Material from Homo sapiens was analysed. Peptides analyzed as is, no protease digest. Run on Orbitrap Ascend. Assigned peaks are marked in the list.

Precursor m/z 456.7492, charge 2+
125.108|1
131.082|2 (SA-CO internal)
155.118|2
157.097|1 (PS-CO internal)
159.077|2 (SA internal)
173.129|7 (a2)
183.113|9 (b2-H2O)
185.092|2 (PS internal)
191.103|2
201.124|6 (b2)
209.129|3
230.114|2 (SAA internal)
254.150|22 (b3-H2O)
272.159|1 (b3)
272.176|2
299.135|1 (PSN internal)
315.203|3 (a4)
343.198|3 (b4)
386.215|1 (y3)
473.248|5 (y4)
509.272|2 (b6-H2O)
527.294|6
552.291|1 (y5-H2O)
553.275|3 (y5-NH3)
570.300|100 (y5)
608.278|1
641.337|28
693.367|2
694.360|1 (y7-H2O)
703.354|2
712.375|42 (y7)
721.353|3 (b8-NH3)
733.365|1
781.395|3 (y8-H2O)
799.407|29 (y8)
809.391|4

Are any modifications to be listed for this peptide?
No modification to report.

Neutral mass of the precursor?
With 1.00728 as the proton mass, (m/z − 1.00728) × 2 = 911.484 Da.

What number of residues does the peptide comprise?
9 amino acid residues.

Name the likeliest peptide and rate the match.
1. LSAAPSNPR [high, 99%]

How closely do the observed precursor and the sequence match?
By calculation the m/z is 456.7485, which means an error of +1.5 ppm.